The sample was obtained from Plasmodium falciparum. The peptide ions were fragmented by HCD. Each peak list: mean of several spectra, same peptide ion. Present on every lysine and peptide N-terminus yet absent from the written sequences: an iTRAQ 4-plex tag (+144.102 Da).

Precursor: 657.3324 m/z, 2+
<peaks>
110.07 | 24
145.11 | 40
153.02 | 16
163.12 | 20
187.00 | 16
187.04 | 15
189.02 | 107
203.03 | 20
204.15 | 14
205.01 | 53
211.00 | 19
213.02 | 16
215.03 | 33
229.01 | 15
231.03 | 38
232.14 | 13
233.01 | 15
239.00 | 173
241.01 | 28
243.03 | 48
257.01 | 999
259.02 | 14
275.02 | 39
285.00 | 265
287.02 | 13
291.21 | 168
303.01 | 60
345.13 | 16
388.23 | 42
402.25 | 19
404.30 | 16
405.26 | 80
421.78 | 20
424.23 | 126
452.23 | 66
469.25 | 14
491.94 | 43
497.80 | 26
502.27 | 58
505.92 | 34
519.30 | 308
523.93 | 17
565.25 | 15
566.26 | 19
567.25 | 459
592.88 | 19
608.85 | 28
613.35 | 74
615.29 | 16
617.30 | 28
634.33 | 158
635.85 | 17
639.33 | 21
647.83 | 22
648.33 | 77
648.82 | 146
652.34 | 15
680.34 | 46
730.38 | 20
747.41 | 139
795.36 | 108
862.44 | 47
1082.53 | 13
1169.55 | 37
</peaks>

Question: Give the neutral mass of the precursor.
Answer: It comes to 1312.650 Da, via (m/z − 1.00728) × 2.

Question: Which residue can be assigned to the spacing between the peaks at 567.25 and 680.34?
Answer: Spacing 113.09 -> leucine or isoleucine (L/I), residue mass 113.08.

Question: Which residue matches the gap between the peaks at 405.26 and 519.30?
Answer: Observed 114.04, residue mass 114.04, matched to asparagine (N).

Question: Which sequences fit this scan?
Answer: SGYDIDNNK (0.99)

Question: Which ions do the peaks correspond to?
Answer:
* 145.11 = tag ion
* 204.15 = a1
* 232.14 = b1
* 291.21 = y1
* 388.23 = y2-NH3
* 405.26 = y2
* 424.23 = a3
* 452.23 = b3
* 502.27 = y3-NH3
* 519.30 = y3
* 567.25 = b4
* 617.30 = y4-NH3
* 634.33 = y4
* 648.33 = parent-H2O²⁺
* 648.82 = parent-NH3²⁺
* 652.34 = a5
* 680.34 = b5
* 730.38 = y5-NH3
* 747.41 = y5
* 795.36 = b6
* 862.44 = y6
* 1082.53 = y8

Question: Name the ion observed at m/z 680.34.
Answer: m/z 680.34 is labelled b5, which refers to the first 5 residues (SGYDI), charge 1+.

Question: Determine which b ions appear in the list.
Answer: b1, b3, b4, b5 and b6.